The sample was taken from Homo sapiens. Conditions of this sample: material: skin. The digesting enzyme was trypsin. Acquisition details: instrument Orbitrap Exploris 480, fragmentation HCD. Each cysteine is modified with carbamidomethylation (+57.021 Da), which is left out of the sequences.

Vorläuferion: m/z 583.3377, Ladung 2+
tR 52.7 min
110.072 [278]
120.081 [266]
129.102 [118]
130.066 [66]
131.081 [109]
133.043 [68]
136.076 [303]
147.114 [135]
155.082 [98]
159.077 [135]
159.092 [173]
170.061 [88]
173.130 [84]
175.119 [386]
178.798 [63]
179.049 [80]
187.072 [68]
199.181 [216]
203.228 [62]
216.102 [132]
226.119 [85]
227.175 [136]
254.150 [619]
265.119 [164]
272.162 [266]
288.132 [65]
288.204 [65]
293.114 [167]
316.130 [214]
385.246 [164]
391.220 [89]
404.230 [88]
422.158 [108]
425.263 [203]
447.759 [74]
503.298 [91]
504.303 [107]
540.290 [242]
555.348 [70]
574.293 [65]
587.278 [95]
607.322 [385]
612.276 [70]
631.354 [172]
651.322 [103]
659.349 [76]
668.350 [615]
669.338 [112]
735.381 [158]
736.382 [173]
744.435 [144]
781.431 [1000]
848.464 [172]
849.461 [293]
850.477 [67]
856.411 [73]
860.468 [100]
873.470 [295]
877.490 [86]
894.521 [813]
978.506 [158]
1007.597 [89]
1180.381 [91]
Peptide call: ASILLQDHIR
Match probability: 0.99
PTMs: none
Precursor error: -0.6 ppm
Share of listed intensity explained: 52%
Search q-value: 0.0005
Protein match: Atlastin-3 (ATL3, Q6DD88)
Residues: 47-56
Species: Homo sapiens
Termini: one end was not made by the enzyme
Fragment assignments: y1 = 175.119, y2 = 288.204, y3 = 425.263, y4 = 540.290, y5 = 668.350, y6 = 781.431, y6^2 = 391.220, y7 = 894.521, y7^2 = 447.759, y8 = 1007.597, y8^2 = 504.303, b2 = 159.077, b3 = 272.162, b4 = 385.246, y5-17 = 651.322, y7-17 = 877.490, b3-18 = 254.150, b8-18 = 860.468, a2 = 131.081, int(IL-28) = 199.181, int(IL) = 227.175, Imm-H = 110.072